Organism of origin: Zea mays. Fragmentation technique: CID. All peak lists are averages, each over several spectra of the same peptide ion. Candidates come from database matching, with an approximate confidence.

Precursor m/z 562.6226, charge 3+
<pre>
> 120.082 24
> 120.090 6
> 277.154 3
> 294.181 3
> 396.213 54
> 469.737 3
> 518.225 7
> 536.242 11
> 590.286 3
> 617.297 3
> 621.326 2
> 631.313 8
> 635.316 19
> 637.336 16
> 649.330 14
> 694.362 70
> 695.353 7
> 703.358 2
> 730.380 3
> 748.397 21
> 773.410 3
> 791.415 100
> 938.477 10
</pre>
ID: VSGDYLLFPGGGTQFK
Reliability: 90%
PTMs: none
Molecular formula: C79H116N18O23
Calculated monoisotopic mass: 1684.8461 Da
Intensity explained: 86%
Marked peaks: y2 at 294.181, y6 at 637.336, y7 at 694.362, y8 at 791.415, y8++ at 396.213, y9 at 938.477, y9++ at 469.737, b6 at 635.316, b7 at 748.397, y2-NH3 at 277.154, y8-H2O at 773.410, b6-H2O at 617.297, b7-H2O at 730.380, immonium F at 120.082, y7 M+1 at 695.353